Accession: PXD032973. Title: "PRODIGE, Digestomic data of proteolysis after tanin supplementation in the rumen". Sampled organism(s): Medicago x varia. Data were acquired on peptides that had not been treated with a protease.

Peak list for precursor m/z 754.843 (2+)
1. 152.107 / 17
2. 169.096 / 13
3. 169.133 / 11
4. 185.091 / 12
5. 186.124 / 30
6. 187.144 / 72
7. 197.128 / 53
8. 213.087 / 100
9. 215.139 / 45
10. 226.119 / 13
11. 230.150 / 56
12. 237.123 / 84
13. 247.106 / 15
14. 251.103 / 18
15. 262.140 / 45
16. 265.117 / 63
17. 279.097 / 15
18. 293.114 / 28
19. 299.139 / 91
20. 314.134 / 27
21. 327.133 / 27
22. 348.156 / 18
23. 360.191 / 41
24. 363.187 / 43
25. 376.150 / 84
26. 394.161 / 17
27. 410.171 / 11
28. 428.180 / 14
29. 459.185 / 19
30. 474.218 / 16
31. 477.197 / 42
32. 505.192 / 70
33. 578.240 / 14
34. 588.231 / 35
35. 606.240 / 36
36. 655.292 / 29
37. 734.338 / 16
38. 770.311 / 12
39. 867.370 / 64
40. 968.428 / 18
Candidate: LTYYTPDYETKD, secure
Modifications: none | Cleavages seen: 6 of 11 | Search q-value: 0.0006
Assigned peaks: {"262.140": "y2", "363.187": "y3", "655.292": "y5", "867.370": "y7", "968.428": "y8", "215.139": "b2", "474.218": "y4-H2O", "197.128": "b2-H2O", "360.191": "b3-H2O", "187.144": "a2", "314.134": "int. TPD", "376.150": "int. PDY", "394.161": "int. YET", "410.171": "int. TYY-H2O", "428.180": "int. TYY", "477.197": "int. YTPD", "505.192": "int. PDYE", "606.240": "int. PDYET", "734.338": "int. PDYETK"}